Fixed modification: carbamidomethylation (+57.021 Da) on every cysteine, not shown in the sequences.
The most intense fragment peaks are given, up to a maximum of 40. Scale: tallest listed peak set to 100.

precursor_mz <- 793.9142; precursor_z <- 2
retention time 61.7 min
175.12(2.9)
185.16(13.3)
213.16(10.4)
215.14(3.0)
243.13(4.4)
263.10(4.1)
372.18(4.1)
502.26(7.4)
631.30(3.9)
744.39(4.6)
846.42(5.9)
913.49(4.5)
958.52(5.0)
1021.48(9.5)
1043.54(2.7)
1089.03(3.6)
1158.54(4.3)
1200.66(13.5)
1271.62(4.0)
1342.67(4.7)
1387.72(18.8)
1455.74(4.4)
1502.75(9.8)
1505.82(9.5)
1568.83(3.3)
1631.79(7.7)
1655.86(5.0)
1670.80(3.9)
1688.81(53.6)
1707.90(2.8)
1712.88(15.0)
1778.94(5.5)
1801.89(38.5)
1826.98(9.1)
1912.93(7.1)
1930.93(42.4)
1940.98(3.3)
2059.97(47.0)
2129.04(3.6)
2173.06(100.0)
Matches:
- NAGCLIIGDEILNGK, about even, 60%
Precursor neutral mass: 1585.814 Da
Peak annotations: 958.52 y9 | 1455.74 y14-17

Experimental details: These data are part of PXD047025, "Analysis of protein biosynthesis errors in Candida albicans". Organism: Candida albicans. The study develops mass spectrometry and bioinformatics pipelines to detect low-level amino acid misincorporation across the Candida albicans proteome. It compares a wild-type strain with an engineered strain that misincorporates leucine at high levels at CUG codons. Each lysate was split into 8 gel fractions, and the fractions were reinjected using exclusion lists. Sample conditions: strain: T0; genotype: wild type; material: cells; medium: YPD; time: exponential phase (OD 1.0-1.5). The digest was prepared with trypsin. Run on Q Exactive.